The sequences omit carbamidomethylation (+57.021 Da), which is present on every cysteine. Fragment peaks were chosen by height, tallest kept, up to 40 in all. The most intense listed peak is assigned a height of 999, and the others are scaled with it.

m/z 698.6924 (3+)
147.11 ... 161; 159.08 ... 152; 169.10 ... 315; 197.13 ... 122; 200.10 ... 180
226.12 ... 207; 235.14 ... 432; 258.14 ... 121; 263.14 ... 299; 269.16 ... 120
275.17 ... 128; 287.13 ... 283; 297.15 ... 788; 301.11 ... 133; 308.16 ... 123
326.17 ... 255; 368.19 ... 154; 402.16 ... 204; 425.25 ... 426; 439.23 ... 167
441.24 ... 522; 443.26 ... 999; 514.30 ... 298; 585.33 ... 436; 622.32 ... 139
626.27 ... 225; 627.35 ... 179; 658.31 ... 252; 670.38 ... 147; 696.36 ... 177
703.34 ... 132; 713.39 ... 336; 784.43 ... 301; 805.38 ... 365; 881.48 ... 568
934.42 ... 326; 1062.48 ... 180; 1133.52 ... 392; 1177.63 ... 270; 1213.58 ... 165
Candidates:
1) [-17.0265]-QITGQDYKPGAAPAQAAPAQK (very high)
Elemental formula: C92H144N26O30 | Monoisotopic mass: 2093.0542 Da | Precursor mass error: +0.6 ppm | Matched intensity: 74% | Bond coverage: 11 of 20 | Protein match: Bifunctional glutamate/proline--tRNA ligase (EPRS1, A0A671YUF6) | Residues: 949-969 | Organism: Sparus aurata | Precursor neutral mass: 2093.055 Da | Stretches of unproven order: Q1-T3, G4-D6, Y7-K8, P9-A12, P18-A19
Annotated peaks: 443.26 y4 | 297.15 internal-PAQ | 881.48 y9 | 441.24 y9++ | 585.33 y6 | 425.25 y4-H2O | 713.39 y7 | 169.10 internal-AP | 784.43 y8 | 514.30 y5 | 287.13 internal-TGQ | 1177.63 y13 | 326.17 b3 | 626.27 b6 | 226.12 internal-PGA | 402.16 internal-TGQD | 200.10 internal-AQ | 696.36 y7-NH3 | 439.23 internal-PAQAA | 1213.58 b12 | 147.11 y1 | 368.19 internal-APAQ | 159.08 internal-TG | 301.11 internal-GQD | 275.17 y2 | 308.16 b3-H2O | 197.13 a2 | 258.14 y2-NH3
Likely co-fragmented peptide: VYAQEFGEEAPR [z=2] - 263.14 b2 | 658.31 y6 | 805.38 y7 | 934.42 y8 | 1062.48 y9 | 1133.52 y10

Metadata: The sample material stems from Sparus aurata. Conditions of this sample: material: skin mucus; treatment: hypoxia. Proteins were proteolysed with trypsin. Instrument for these spectra: Q Exactive.